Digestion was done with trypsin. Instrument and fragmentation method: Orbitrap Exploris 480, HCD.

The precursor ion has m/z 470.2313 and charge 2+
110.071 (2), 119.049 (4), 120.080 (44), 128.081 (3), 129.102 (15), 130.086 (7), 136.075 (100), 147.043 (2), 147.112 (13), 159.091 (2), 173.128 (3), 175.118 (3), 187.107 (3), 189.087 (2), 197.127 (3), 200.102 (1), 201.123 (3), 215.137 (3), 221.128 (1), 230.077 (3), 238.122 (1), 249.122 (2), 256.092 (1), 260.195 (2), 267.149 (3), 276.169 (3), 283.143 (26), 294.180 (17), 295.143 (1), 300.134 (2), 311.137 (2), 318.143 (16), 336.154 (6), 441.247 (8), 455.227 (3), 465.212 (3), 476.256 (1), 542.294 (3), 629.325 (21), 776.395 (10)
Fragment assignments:
m/z 147.11: y1+ +K
m/z 294.18: y2+ +F
m/z 441.25: y3+ +F
m/z 542.29: y4+ +T
m/z 629.33: y5+ +S
m/z 776.40: y6+ +F
m/z 311.14: b2+ +YF
m/z 129.10: y1-H2O+
m/z 130.09: y1-NH3+
m/z 276.17: y2-H2O+
m/z 283.14: a2+
m/z 189.09: internal-ST
m/z 221.13: internal-TF-CO
m/z 249.12: internal-TF
m/z 267.15: internal-FF-CO
m/z 295.14: internal-FF
m/z 318.14: internal-FST-H2O
m/z 336.15: internal-FST
m/z 120.08: immonium F
m/z 136.08: immonium Y
Candidates:
1. YFSTFFK, firm, 99%
Molecular formula: C49H62N8O11 | Theoretical neutral mass: 938.4538 Da | Precursor error: -6.1 ppm | Share of listed intensity explained: 86% | Cleavages seen: 6 of 6 | Observed mass: 938.448 Da